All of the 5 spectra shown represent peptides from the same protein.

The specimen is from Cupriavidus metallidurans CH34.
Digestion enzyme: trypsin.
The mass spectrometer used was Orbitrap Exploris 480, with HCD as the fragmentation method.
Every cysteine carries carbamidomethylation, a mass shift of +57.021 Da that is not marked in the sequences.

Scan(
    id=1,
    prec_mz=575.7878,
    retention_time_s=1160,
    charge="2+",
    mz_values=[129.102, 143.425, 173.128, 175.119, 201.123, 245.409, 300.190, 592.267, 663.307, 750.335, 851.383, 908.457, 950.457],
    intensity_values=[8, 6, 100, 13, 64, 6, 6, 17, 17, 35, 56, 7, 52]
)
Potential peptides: {"TVVTSAGSTGDR": 0.99}
Identified fragments:
* 175.119 = y1
* 592.267 = y6
* 663.307 = y7
* 750.335 = y8
* 851.383 = y9
* 950.457 = y10
* 201.123 = b2
* 300.190 = b3
* 173.128 = a2

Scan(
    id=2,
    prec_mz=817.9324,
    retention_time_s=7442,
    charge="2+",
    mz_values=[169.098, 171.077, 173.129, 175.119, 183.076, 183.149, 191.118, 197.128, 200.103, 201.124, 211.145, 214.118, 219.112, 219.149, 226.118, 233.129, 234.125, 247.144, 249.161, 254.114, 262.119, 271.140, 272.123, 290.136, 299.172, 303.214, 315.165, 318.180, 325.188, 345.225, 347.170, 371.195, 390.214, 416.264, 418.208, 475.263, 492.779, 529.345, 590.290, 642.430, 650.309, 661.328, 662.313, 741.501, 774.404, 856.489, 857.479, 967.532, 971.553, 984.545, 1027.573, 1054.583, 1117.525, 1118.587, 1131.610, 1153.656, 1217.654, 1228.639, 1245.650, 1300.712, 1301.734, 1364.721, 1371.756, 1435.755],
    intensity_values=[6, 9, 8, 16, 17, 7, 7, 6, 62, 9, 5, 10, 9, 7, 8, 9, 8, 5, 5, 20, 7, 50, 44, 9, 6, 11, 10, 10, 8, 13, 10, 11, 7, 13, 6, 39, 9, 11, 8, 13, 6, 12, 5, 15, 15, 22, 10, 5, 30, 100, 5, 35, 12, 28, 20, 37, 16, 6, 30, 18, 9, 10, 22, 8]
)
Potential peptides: {"AQAFVM(+15.99)DDVLLAGLR": 0.99}
Identified fragments:
* 175.119 = y1
* 345.225 = y3
* 416.264 = y4
* 529.345 = y5
* 642.430 = y6
* 741.501 = y7
* 971.553 = y9
* 1118.587 = y10
* 1217.654 = y11
* 1364.721 = y12
* 1435.755 = y13
* 200.103 = b2
* 271.140 = b3
* 418.208 = b4
* 1054.583 = y10-64
* 1153.656 = y11-64
* 1371.756 = y13-64
* 183.076 = b2-17
* 254.114 = b3-17
* 390.214 = a4
* 318.180 = int. AFV
* 347.170 = int. QAF

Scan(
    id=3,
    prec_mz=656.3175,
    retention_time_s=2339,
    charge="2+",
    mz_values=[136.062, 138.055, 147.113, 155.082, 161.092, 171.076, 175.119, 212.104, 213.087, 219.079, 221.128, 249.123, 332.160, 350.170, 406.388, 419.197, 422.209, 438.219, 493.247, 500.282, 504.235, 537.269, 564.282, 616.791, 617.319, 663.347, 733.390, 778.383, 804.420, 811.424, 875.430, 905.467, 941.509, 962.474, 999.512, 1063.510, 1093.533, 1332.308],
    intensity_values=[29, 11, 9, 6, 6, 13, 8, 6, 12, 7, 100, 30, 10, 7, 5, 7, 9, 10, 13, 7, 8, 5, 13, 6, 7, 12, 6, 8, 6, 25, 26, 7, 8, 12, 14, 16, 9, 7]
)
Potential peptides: {"TFTSPDVAAM(+15.99)QK": 0.99}
Identified fragments:
* 147.113 = y1
* 422.209 = y3
* 493.247 = y4
* 564.282 = y5
* 663.347 = y6
* 778.383 = y7
* 875.430 = y8
* 438.219 = y8^2
* 962.474 = y9
* 1063.510 = y10
* 249.123 = b2
* 350.170 = b3
* 500.282 = y5-64
* 999.512 = y10-64
* 332.160 = b3-18
* 419.197 = b4-18
* 221.128 = a2
* 213.087 = int. PD
* 219.079 = int. AM(+15.99)

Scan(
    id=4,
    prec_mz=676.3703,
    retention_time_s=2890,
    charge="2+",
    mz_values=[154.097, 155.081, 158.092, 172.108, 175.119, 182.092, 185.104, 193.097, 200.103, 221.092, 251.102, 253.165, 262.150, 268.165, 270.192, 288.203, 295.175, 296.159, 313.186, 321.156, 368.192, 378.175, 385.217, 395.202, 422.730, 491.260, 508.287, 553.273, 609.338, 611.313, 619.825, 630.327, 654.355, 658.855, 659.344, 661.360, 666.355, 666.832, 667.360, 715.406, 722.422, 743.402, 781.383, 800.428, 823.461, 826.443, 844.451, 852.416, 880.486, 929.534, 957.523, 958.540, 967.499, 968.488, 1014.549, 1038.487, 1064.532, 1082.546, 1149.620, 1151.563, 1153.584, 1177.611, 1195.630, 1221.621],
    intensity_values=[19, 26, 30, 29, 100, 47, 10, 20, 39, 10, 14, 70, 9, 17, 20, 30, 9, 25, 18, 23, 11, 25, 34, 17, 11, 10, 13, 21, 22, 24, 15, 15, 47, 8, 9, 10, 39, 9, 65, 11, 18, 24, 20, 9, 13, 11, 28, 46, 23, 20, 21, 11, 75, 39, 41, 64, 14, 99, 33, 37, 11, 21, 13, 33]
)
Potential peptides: {"IRDSGTITLGYR": 0.99}
Identified fragments:
* 175.119 = y1
* 395.202 = y3
* 508.287 = y4
* 609.338 = y5
* 722.422 = y6
* 823.461 = y7
* 880.486 = y8
* 1082.546 = y10
* 619.825 = y11^2
* 270.192 = b2
* 385.217 = b3
* 630.327 = b6
* 743.402 = b7
* 844.451 = b8
* 422.730 = b8^2
* 957.523 = b9
* 1014.549 = b10
* 1177.611 = b11
* 158.092 = y1-17
* 321.156 = y2-17
* 378.175 = y3-17
* 491.260 = y4-17
* 1064.532 = y10-18
* 1221.621 = y11-17
* 611.313 = y11-17^2
* 253.165 = b2-17
* 368.192 = b3-17
* 826.443 = b8-18
* 715.406 = a7
* 929.534 = a9
* 1149.620 = a11
* 667.360 = prec-18^2
* 193.097 = int. GY-28
* 221.092 = int. GY
Apparently also in the isolation window: QAIADADIYQSR, charge 2, m/z 675.84; its peaks: b2 200.103, y2 262.150, b3 313.186, y4 553.273, y5 666.355, y6 781.383, y7 852.416, y9 1038.487, y10 1151.563

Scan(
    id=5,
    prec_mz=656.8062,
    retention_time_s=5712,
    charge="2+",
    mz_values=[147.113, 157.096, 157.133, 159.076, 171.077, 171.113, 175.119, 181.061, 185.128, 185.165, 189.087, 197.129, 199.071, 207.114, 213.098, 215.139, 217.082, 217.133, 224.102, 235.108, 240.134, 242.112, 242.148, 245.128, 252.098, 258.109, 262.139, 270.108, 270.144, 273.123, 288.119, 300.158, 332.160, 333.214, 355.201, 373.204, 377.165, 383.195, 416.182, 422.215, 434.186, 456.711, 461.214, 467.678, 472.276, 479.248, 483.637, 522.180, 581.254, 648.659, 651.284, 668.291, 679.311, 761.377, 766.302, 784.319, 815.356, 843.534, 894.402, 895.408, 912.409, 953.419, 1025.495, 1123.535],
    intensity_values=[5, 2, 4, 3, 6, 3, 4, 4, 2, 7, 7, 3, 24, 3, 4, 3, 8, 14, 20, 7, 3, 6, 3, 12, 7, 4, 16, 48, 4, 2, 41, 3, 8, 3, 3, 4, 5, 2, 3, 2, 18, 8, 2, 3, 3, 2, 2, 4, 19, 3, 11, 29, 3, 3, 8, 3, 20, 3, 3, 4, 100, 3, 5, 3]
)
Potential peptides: {"ESALPFSFGDDK": 0.99}
Identified fragments:
* 147.113 = y1
* 262.139 = y2
* 377.165 = y3
* 434.186 = y4
* 581.254 = y5
* 668.291 = y6
* 815.356 = y7
* 912.409 = y8
* 456.711 = y8^2
* 1025.495 = y9
* 217.082 = b2
* 288.119 = b3
* 416.182 = y4-18
* 894.402 = y8-18
* 199.071 = b2-18
* 270.108 = b3-18
* 383.195 = b4-18
* 189.087 = a2
* 157.133 = int. AL-28
* 159.076 = int. SA
* 185.128 = int. AL
* 207.114 = int. FS-28
* 217.133 = int. PF-28
* 235.108 = int. FS
* 245.128 = int. PF
* 332.160 = int. PFS

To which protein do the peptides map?
Glutamate/aspartate transport protein (ABC superfamily, peri_bind) high affinity periplasmic solute-binding protein (gltI, Q1LEI1).

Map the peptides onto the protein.
IRDSGTITLGYR (40-51), ESALPFSFGDDK (52-63), TVVTSAGSTGDR (159-170), AQAFVMDDVLLAGLR (201-215), TFTSPDVAAMQK (258-269).

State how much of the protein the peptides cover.
Of the 304 residues in the protein, the peptides cover 63, or 21%.